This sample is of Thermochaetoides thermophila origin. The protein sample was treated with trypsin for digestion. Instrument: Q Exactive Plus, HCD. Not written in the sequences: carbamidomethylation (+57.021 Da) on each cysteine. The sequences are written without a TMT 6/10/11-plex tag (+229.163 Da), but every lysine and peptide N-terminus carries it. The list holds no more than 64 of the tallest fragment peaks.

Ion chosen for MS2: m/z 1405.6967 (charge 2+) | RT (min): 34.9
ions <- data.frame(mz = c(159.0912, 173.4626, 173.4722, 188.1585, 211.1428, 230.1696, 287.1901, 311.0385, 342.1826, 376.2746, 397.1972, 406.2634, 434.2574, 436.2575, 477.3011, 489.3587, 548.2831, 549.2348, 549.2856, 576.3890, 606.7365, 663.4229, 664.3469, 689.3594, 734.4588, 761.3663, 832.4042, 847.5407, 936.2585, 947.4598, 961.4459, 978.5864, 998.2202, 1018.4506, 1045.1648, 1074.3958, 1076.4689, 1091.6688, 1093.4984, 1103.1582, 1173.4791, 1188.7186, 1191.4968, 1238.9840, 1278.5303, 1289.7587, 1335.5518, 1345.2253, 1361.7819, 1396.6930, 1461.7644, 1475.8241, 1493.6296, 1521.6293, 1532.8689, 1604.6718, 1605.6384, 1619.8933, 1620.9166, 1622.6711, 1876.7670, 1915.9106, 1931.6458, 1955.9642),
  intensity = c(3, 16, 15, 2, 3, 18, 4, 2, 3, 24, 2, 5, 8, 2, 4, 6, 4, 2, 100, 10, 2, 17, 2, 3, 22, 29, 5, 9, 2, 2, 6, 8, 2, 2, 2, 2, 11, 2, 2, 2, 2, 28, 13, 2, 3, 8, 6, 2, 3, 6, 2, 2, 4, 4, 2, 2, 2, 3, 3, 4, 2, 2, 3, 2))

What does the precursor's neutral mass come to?
2809.379 Da. Working: subtract the proton mass 1.00728 from the m/z, then multiply by 2.

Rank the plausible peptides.
1. GFDPDAEDDSGWTPLMIASSIK	99%

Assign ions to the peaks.
Imm-W = 159.0912; internal PL = 211.1428; cleaved tag = 230.1696; b1 = 287.1901; internal PLM = 342.1826; y1 = 376.2746; a2 = 406.2634; b2 = 434.2574; y2 = 489.3587; b3 = 549.2856; y3 = 576.3890; y4 = 663.4229; y5 = 734.4588; b5 = 761.3663; b6 = 832.4042; y6 = 847.5407; b7 = 961.4459; y7 = 978.5864; b8 = 1076.4689; y8 = 1091.6688; b9-18 = 1173.4791; y9 = 1188.7186; b9 = 1191.4968; b10 = 1278.5303; y10 = 1289.7587; b11 = 1335.5518; prec-18^2 = 1396.6930; a12 = 1493.6296; b12 = 1521.6293; y12 = 1532.8689; b13-18 = 1604.6718; y13 = 1619.8933; b13 = 1622.6711